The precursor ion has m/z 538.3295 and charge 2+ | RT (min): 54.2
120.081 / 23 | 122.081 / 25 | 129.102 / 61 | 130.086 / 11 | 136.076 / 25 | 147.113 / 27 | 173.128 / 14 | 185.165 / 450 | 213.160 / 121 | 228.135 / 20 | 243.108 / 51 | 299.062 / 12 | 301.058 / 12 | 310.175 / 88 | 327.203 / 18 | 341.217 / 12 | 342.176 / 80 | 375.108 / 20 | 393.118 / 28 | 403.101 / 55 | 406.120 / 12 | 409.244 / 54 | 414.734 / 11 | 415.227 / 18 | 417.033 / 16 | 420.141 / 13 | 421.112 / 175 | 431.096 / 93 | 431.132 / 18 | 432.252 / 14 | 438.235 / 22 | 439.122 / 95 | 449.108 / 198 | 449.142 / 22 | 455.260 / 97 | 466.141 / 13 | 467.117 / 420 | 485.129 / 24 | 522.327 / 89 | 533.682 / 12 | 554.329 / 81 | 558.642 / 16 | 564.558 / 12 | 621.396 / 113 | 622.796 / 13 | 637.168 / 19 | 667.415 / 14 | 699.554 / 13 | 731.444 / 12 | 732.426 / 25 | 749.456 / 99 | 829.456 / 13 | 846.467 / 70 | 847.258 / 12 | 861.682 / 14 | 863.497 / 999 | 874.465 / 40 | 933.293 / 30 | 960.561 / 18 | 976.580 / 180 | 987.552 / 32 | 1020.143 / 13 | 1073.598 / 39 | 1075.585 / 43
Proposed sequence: LVAGNVYIVK (90%); LVAGNVIYVK (5%)
The peaks leave doubt about the order of one residue pair.
Modifications: none
Theoretical neutral mass: 1074.6437 Da
Matched intensity: 52%
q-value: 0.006
Measured neutral mass: 1074.644 Da
Residues whose order the peaks leave open: L1-V2, A3-G4, Y7-V9
What each peak is for the leading candidate:
- 129.102: y1-18
- 130.086: y1-17
- 136.076: imm(Y)
- 147.113: y1
- 185.165: a2
- 213.160: b2
- 228.135: internal-VAG
- 243.108: internal-AGN
- 341.217: b4
- 342.176: internal-VAGN
- 432.252: y8^2
- 438.235: b5-17
- 455.260: b5
- 522.327: y4
- 554.329: b6
- 621.396: y5
- 846.467: y8-17
- 863.497: y8

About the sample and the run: The sample derives from Homo sapiens. No digest: the peptides were measured without adding a protease. MS instrument: Orbitrap Fusion Lumos.